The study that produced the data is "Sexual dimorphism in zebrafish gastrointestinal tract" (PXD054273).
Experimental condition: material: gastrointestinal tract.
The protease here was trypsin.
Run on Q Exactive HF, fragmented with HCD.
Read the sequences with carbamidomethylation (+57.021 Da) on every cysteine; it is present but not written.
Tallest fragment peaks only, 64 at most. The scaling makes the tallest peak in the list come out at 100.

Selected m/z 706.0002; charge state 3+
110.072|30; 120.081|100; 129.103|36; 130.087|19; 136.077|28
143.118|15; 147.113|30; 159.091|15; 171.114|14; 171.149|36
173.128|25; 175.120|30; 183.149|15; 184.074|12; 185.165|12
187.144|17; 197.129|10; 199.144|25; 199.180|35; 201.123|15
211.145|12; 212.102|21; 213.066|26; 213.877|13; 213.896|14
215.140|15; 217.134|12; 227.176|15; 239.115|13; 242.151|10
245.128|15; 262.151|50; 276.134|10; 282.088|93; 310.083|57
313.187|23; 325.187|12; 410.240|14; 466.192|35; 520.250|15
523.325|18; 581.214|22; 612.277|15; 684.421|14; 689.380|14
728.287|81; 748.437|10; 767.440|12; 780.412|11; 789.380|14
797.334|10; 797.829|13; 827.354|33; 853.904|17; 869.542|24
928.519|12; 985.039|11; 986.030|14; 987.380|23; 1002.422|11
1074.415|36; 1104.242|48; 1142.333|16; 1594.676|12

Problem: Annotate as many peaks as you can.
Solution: 120.081 (Imm-F); 171.149 (a2); 175.120 (y1); 199.144 (b2); 313.187 (b3); 325.187 (int NPL); 410.240 (b4); 466.192 (y3); 523.325 (b5); 581.214 (y4); 728.287 (y5); 767.440 (b7); 797.334 (y12(2+)); 797.829 (y12(2+) M+1); 827.354 (y6); 987.380 (y7); 1074.415 (y8)

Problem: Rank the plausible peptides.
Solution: VVNPLPFFQSCVFDMCR [99%]

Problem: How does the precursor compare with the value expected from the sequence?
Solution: Compared with the calculated m/z (705.9986), the error amounts to +2.2 ppm.